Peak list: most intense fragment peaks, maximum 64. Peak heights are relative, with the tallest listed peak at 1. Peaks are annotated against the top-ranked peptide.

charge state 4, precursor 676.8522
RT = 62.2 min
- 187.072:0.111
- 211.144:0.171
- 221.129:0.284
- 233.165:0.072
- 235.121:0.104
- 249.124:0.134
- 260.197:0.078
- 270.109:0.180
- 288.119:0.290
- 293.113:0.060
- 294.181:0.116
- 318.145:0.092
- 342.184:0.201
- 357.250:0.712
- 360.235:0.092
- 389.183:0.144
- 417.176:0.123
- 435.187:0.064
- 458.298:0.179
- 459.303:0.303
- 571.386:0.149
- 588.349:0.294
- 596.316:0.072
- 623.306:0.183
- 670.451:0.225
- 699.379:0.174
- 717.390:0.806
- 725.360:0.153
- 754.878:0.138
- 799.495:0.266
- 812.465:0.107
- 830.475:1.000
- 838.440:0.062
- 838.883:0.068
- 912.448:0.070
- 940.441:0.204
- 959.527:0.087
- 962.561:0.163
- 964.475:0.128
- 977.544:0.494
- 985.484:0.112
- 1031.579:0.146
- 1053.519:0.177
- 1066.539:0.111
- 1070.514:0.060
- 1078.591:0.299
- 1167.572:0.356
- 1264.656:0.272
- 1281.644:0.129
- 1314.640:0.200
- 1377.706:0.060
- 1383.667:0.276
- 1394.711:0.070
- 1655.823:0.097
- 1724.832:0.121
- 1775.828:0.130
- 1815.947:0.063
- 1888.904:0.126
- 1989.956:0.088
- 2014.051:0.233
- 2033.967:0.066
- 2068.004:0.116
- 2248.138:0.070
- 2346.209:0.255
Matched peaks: {"y2": 260.20, "y3": 357.25, "y4": 458.30, "y5": 571.39, "y6": 670.45, "y7": 799.50, "y8": 962.56, "b3": 342.18, "b9": 964.48, "b13": 1394.71, "b14^2+": 754.88, "b15": 1655.82, "y9-18": 1031.58, "y18-18": 2014.05, "y20-18": 2248.14, "y21-17": 2346.21, "b16-18": 1724.83, "b17-17": 1888.90, "int(PGY)": 318.15, "int(PPHPGH)": 623.31}
Best hit: MPLPPHPGHPGYINFSYEVLTPLK
Confidence: near certain, 99%
Also possible: n/a
Modifications: none | Theoretical neutral mass: 2703.3883 Da | Error: -3.2 ppm | Intensity explained: 30% | Bonds covered: 12 of 23 | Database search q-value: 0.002 | Protein: Amelogenin, X isoform (AMELX, Q99217) | Residues: 17-40 | Precursor neutral mass: 2703.380 Da

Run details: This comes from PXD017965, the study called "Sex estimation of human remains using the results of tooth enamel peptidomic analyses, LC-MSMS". The sample originates from Homo sapiens. The experiment did not involve protease digestion of the sample. Acquisition instrument: Q Exactive.